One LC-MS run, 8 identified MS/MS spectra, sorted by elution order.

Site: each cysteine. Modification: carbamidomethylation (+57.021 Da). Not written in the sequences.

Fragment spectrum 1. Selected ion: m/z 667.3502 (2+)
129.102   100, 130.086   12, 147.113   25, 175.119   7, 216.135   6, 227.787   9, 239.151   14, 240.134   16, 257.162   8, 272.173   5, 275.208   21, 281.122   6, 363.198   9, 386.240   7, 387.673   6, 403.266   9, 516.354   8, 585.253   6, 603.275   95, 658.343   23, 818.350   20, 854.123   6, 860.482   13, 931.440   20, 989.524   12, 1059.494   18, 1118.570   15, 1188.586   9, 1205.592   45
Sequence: KSEESQEIQKK - very high, 99%
Peak labels: 129.102 y1-H2O, 130.086 y1-NH3, 147.113 y1, 216.135 b2, 257.162 QK internal, 275.208 y2, 386.240 y3-NH3, 403.266 y3, 516.354 y4, 658.343 parent-H2O++, 818.350 b7, 860.482 y7, 931.440 b8, 989.524 y8, 1059.494 b9, 1118.570 y9, 1188.586 y10-NH3, 1205.592 y10

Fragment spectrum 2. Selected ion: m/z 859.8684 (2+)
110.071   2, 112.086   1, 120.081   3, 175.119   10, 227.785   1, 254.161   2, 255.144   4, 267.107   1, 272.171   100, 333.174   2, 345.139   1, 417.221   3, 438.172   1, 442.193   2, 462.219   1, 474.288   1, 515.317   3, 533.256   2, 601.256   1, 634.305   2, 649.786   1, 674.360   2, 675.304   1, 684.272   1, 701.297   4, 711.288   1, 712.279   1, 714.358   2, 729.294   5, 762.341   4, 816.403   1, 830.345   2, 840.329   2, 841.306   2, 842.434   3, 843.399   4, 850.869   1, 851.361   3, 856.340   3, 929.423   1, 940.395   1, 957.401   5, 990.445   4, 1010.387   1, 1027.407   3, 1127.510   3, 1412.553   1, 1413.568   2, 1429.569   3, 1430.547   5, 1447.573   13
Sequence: GTFDGNHEVSNSSDPR - high, 90%
Peak labels: 110.071 immonium H, 112.086 immonium R-NH3, 120.081 immonium F, 175.119 y1, 254.161 y2-H2O, 255.144 y2-NH3, 267.107 HE internal, 272.171 y2, 438.172 GNHE internal, 649.786 y12++, 675.304 y6, 701.297 a7, 711.288 b7-H2O, 729.294 b7, 762.341 y7, 840.329 b8-H2O, 841.306 b8-NH3, 843.399 y8-H2O, 850.869 parent-H2O++, 851.361 parent-NH3++, 957.401 b9, 990.445 y9, 1027.407 b10-NH3, 1127.510 y10, 1429.569 b14-H2O, 1430.547 b14-NH3, 1447.573 b14

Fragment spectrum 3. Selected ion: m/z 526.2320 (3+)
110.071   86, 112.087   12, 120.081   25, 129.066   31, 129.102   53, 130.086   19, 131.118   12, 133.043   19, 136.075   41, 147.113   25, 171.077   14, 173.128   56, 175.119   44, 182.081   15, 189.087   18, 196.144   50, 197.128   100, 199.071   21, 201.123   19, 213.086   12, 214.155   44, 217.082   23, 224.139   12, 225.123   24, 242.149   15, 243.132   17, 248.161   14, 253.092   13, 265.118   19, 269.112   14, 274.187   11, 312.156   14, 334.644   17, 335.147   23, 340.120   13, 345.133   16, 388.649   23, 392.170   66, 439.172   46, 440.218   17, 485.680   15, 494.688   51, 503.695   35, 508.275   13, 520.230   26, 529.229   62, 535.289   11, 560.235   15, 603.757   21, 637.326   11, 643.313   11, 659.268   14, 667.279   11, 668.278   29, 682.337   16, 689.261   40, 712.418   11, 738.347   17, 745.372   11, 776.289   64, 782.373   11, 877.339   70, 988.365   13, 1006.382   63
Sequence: QIESIETSCHGCR - very high, 99%
Peak labels: 110.071 immonium H, 112.087 immonium R-NH3, 133.043 immonium C(cam), 171.077 TS-H2O internal, 173.128 SI-CO internal, 175.119 y1, 189.087 TS internal, 199.071 ES-H2O internal, 201.123 SI internal, 214.155 a2, 217.082 ES internal, 224.139 b2-H2O, 225.123 b2-NH3, 242.149 b2, 243.132 IE internal, 265.118 y4++, 335.147 y2, 345.133 y5++, 388.649 y6++, 392.170 y3, 439.172 y7++, 440.218 b4-H2O, 494.688 y8-H2O++, 503.695 y8++, 520.230 parent-H2O+++, 529.229 y4, 560.235 y9++, 603.757 y10++, 659.268 y11-H2O++, 668.278 y11++, 682.337 b6-H2O, 689.261 y5, 776.289 y6, 877.339 y7, 988.365 y8-H2O, 1006.382 y8

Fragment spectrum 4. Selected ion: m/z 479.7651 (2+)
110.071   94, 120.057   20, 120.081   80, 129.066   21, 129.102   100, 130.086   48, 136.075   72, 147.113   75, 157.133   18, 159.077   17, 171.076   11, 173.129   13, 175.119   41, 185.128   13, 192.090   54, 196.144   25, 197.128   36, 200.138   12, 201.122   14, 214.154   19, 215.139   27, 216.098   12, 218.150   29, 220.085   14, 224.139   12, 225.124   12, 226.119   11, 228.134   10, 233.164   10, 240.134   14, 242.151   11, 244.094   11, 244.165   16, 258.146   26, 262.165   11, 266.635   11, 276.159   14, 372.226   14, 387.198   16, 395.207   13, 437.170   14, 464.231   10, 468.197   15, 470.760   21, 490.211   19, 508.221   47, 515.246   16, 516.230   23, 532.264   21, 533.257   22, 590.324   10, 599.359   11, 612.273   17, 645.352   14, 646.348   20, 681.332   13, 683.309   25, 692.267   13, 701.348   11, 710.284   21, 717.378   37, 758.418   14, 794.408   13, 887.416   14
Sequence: QLALQEEK - very high, 99%
Peak labels: 129.102 y1-H2O, 130.086 y1-NH3, 147.113 y1, 214.154 a2, 224.139 b2-H2O, 225.124 b2-NH3, 242.151 b2, 258.146 y2-H2O, 276.159 y2, 470.760 parent-H2O++, 515.246 y4-H2O, 516.230 y4-NH3, 533.257 y4, 646.348 y5, 717.378 y6, 794.408 b7-H2O

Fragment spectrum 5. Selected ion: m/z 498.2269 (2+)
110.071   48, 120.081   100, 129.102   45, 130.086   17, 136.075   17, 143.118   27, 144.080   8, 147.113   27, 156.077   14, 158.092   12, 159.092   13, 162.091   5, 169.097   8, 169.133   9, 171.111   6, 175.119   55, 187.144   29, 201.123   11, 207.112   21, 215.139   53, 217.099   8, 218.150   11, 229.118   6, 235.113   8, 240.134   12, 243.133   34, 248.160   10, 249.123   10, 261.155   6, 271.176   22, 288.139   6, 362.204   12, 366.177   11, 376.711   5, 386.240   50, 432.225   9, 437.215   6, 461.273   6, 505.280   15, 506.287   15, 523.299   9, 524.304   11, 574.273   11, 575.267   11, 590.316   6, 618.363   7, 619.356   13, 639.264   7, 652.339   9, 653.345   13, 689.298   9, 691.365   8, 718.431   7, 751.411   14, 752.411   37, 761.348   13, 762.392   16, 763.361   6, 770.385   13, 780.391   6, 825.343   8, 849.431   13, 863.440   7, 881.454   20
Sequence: AVWM[Oxidation]EDTK - high, 90%
Peak labels: 129.102 y1-H2O, 130.086 y1-NH3, 143.118 a2, 147.113 y1, 159.092 immonium W, 171.111 b2, 248.160 y2, 575.267 y5-CH4SO, 639.264 y5, 761.348 y6-CH4SO, 825.343 y6
Probably mixed in: FSATEVTNK (2+, m/z 498.75): 261.155 y2, 362.204 y3, 461.273 y4, 590.316 y5, 691.365 y6, 762.392 y7, 849.431 y8

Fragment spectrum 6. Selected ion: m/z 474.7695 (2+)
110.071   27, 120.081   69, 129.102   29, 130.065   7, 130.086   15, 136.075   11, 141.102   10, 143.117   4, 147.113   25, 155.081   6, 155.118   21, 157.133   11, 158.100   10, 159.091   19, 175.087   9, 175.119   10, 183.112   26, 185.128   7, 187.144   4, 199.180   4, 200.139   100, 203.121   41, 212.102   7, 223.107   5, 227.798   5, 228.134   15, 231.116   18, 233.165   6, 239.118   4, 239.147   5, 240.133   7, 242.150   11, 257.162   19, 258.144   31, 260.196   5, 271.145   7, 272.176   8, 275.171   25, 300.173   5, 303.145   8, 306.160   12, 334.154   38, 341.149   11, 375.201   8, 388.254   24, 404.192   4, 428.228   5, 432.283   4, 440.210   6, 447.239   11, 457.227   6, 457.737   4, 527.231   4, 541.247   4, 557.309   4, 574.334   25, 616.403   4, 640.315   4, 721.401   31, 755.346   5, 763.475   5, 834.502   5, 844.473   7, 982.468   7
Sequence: NLFWIQK - very high, 99%
Peak labels: 120.081 immonium F, 129.102 y1-H2O, 130.086 y1-NH3, 147.113 y1, 159.091 immonium W, 200.139 a2, 228.134 b2, 242.150 IQ internal, 257.162 y2-H2O, 258.144 y2-NH3, 272.176 WI-CO internal, 275.171 y2, 300.173 WI internal, 306.160 FW-CO internal, 334.154 FW internal, 375.201 b3, 388.254 y3, 428.228 WIQ internal, 447.239 LFW internal, 557.309 y4-NH3, 574.334 y4, 721.401 y5
Probably mixed in: IAFAITAIK (2+, m/z 474.30): 185.128 b2, 260.196 y2, 432.283 y4, 616.403 y6, 763.475 y7, 834.502 y8

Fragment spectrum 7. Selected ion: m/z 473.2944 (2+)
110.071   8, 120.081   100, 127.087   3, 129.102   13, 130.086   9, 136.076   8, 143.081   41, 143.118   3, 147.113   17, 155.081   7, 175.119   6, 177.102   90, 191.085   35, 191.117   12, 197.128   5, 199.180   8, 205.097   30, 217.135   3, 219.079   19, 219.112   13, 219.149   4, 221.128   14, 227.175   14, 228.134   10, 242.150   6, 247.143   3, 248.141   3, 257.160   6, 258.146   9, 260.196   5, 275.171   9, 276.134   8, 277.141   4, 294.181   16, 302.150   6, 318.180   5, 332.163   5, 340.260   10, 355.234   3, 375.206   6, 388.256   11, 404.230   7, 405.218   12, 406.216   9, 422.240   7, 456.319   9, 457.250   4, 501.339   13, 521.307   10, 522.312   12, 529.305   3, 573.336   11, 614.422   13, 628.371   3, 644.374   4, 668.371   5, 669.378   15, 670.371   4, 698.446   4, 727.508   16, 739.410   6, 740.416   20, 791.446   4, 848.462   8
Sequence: SMLLLLQK - very high, 99%
Peak labels: 129.102 y1-H2O, 130.086 y1-NH3, 147.113 y1, 191.085 a2, 219.079 b2, 257.160 y2-H2O, 258.146 y2-NH3, 275.171 y2, 332.163 b3, 388.256 y3, 501.339 y4, 614.422 y5, 727.508 y6

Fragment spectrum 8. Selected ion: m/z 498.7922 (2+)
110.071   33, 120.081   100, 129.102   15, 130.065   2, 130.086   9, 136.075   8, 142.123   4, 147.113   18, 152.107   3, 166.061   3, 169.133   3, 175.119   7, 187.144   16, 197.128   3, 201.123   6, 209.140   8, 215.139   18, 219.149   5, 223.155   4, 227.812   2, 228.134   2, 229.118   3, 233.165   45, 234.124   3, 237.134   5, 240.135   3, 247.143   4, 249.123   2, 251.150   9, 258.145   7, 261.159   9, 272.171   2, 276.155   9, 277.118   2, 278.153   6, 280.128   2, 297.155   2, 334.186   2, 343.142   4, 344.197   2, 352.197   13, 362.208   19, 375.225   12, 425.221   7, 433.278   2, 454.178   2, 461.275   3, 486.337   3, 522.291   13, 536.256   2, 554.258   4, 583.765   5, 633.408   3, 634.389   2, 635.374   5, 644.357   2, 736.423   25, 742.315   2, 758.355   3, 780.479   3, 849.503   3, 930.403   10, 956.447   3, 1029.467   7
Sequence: FITLFVEK - very high, 99%
Peak labels: 120.081 immonium F, 129.102 y1-H2O, 130.086 y1-NH3, 147.113 y1, 201.123 VE-CO internal, 219.149 FV-CO internal, 229.118 VE internal, 233.165 a2, 247.143 FV internal, 258.145 y2-H2O, 261.159 b2, 276.155 y2, 344.197 b3-H2O, 362.208 b3, 375.225 y3, 461.275 TLFV internal, 522.291 y4, 635.374 y5, 736.423 y6, 849.503 y7
Probably mixed in: LTLHVGDGFEFMK (3+, m/z 498.59): 215.139 b2, 278.153 y2, 425.221 y3, 758.355 y6, 930.403 y8, 1029.467 y9

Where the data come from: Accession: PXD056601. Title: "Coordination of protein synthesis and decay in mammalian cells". The sample is from Mus musculus. FASP digestion (TCEP reduction, iodoacetamide alkylation, trypsin/LysC), C18 StageTip desalting; nanoLC on 50 cm C18 column, 150 min gradient, Orbitrap Exploris 480, data-dependent HCD acquisition, label-free quantification. Cleavage enzyme: trypsin. Spectra were acquired by HCD fragmentation; the instrument was Orbitrap Exploris 480.